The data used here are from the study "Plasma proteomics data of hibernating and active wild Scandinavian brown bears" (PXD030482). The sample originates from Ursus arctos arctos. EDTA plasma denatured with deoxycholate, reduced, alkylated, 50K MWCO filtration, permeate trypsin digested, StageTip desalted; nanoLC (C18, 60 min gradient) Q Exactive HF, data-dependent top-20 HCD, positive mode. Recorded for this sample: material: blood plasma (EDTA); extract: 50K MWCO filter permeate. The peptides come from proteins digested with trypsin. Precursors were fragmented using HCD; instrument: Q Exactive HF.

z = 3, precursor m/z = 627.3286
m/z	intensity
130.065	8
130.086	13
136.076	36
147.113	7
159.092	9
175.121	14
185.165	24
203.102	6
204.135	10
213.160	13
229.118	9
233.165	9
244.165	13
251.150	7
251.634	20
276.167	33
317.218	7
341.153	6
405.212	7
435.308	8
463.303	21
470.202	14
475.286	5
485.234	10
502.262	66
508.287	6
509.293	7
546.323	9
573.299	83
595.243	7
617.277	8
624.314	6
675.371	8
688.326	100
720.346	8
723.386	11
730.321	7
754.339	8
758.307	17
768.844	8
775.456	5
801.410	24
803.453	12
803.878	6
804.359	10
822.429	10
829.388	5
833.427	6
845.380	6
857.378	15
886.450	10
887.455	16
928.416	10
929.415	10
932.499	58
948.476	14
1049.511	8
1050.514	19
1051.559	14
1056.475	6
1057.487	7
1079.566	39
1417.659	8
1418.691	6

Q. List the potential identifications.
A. VIIHPGWEFLDAPETR
Estimated probability: 0.99

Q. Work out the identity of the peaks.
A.
688.326,y(6)
573.299,y(5)
502.262,y(4)
932.499,b(8)
1079.566,b(9)
276.167,y(2)
185.165,a(2)
801.410,y(7)
463.303,b(4)
251.634,y(4)^2
470.202,int. PGWE
175.121,y(1)
948.476,y(8)
213.160,b(2)
803.453,b(7)
485.234,y(4)-NH3
229.118,int. LD
159.092,imm. W
435.308,a(4)
251.150,int. IH
405.212,y(3)
775.456,a(7)

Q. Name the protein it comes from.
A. Complement C1s subcomponent (C1S, A0A452SF74, Ursus americanus), residues 514 to 529 (not unique: other genes encoding it, 1).

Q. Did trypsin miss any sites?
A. The peptide contains none.

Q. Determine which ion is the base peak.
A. The signal at m/z 688.326 corresponds to y(6), namely the last 6 residues (DAPETR), charge 1+.

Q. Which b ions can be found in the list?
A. b2, b4, b7, b8 and b9.